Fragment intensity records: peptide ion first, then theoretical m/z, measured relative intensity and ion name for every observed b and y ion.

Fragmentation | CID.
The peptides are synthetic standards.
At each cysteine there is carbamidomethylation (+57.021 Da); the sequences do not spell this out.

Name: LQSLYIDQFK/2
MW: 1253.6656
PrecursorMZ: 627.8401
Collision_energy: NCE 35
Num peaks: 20
242.150 22 b2
294.181 5 y2
325.679 1 y5²⁺
329.182 6 b3
407.211 2 y6²⁺
422.240 6 y3
442.266 10 b4
507.269 1 y8²⁺
537.267 17 y4
571.298 7 y9²⁺
605.329 12 b5
650.351 17 y5
718.413 5 b6
813.414 34 y6
833.440 5 b7
926.498 16 y7
961.499 2 b8
1013.530 100 y8
1108.567 3 b9
1141.589 1 y9

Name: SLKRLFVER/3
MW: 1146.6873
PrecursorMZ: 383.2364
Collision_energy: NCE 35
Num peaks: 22
165.113 1 b3²⁺
175.119 8 y1
201.123 5 b2
202.119 1 y3²⁺
243.163 1 b4²⁺
275.653 1 y4²⁺
299.705 1 b5²⁺
304.162 3 y2
329.218 1 b3
373.240 6 b6²⁺
403.230 7 y3
410.245 9 y6²⁺
422.774 1 b7²⁺
474.293 100 y7²⁺
485.319 1 b4
487.295 6 b8²⁺
530.835 6 y8²⁺
550.298 2 y4
598.404 1 b5
663.382 1 y5
745.472 1 b6
844.540 1 b7

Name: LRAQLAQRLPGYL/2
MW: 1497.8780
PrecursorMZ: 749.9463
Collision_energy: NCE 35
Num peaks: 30
270.192 4 b2
295.165 5 y2
327.208 1 b6²⁺
341.230 2 b3
352.187 1 y3
391.238 1 b7²⁺
449.239 18 y4
459.264 1 y8²⁺
469.288 40 b4
525.830 10 b9²⁺
562.324 7 y5
574.357 1 b10²⁺
582.372 4 b5
602.867 4 b11²⁺
615.354 1 y11²⁺
653.409 7 b6
684.399 22 b12²⁺
693.404 100 y12²⁺
718.425 8 y6
781.468 8 b7
846.483 6 y7
917.520 17 y8
937.569 4 b8
1030.604 10 y9
1050.653 1 b9
1158.663 5 y10
1204.727 1 b11
1229.700 23 y11
1367.791 1 b12
1385.801 1 y12

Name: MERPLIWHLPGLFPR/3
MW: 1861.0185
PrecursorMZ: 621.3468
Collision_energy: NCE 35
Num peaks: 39
175.119 1 y1
209.099 1 b3²⁺
210.124 1 y3²⁺
257.626 1 b4²⁺
261.090 1 b2
272.172 1 y2
295.176 1 y5²⁺
314.168 1 b5²⁺
343.703 6 y6²⁺
370.710 1 b6²⁺
400.245 2 y7²⁺
417.191 1 b3
419.240 1 y3
463.749 2 b7²⁺
532.279 70 b8²⁺
532.324 70 y4
561.814 1 y9²⁺
588.821 48 b9²⁺
589.346 62 y5
627.328 1 b5
637.347 1 b10²⁺
665.858 1 b11²⁺
674.898 1 y11²⁺
686.398 100 y6
722.400 1 b12²⁺
723.424 1 y12²⁺
740.412 6 b6
795.934 1 b13²⁺
799.482 11 y7
801.475 2 y13²⁺
844.461 1 b14²⁺
865.996 1 y14²⁺
926.492 9 b7
936.541 2 y8
1063.551 3 b8
1122.621 1 y9
1176.635 2 b9
1235.705 1 y10
1348.789 1 y11

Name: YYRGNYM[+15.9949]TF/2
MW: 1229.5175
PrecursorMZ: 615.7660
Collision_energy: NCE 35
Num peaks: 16
267.134 52 y2
327.134 5 b2
409.185 2 b6²⁺
414.169 13 y3
483.235 37 b3
533.227 77 b8²⁺
534.234 5 y8²⁺
540.257 6 b4
577.233 9 y4
654.299 14 b5
748.297 9 y6
817.363 25 b6
904.398 16 y7
964.398 100 b7
1065.446 10 b8
1067.462 2 y8

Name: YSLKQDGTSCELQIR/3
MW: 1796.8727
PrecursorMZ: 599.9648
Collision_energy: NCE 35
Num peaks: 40
175.119 7 y1
251.103 10 b2
265.176 2 y4²⁺
288.203 34 y2
329.698 3 y5²⁺
364.187 2 b3
368.187 1 b6²⁺
396.698 4 b7²⁺
409.713 36 y6²⁺
416.262 70 y3
447.222 15 b8²⁺
453.229 64 y7²⁺
490.738 21 b9²⁺
492.282 6 b4
503.753 9 y8²⁺
529.346 76 y4
532.264 11 y9²⁺
570.753 25 b10²⁺
589.777 20 y10²⁺
620.340 7 b5
635.274 54 b11²⁺
653.806 5 y11²⁺
658.388 75 y5
691.816 35 b12²⁺
717.854 21 y12²⁺
735.367 13 b6
755.846 44 b13²⁺
774.396 69 y13²⁺
792.389 10 b7
812.388 35 b14²⁺
818.419 100 y6
893.436 43 b8
905.451 27 y7
980.468 16 b9
1006.499 2 y8
1063.520 1 y9
1140.499 3 b10
1178.547 1 y10
1269.542 2 b11
1382.626 2 b12